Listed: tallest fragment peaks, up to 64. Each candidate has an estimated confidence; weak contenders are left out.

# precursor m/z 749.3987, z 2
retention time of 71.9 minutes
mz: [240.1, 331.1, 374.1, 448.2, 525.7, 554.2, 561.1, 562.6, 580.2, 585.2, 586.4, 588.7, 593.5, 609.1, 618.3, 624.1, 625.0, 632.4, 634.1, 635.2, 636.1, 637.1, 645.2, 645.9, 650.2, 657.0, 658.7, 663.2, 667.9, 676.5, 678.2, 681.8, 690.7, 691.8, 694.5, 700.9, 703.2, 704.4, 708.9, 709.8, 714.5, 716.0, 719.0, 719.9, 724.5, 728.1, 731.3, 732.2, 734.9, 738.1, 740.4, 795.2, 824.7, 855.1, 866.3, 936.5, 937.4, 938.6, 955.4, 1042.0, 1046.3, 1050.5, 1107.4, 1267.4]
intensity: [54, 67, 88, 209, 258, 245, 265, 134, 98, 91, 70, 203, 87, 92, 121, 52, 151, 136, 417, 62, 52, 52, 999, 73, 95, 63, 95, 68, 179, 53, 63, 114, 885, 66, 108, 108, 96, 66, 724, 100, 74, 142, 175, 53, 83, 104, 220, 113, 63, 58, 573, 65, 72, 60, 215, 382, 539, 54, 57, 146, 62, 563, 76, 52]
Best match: (tmtpro)-STSGGTAALGC(cam)LV
ID confidence: high, 99%
Other contenders: n/a
PTMs: a TMTpro tag on the N-terminus and carbamidomethylation on C11
Formula: C56[13C]7H109N15[15N]2O22S
Explained intensity: 28%
Neutral mass: 1496.783 Da
Order not shown by the fragments: S1-S3, L12-V13
Ions assigned:
740.4  p-H2O(2+)
1050.5  b9
937.4  b8
561.1  y5
866.3  b7
448.2  y4
632.4  y6
694.5  b5
580.2  b3
703.2  y7
1107.4  b10
795.2  b6
938.6  b8+i
676.5  b5-H2O
1267.4  b11

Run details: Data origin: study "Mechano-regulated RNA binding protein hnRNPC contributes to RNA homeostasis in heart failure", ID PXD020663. The sample under study is from Homo sapiens. Peptides were produced with trypsin as the protease. Data were collected with CID fragmentation on Orbitrap Fusion Lumos. Fragment tolerance: 0.5 m/z.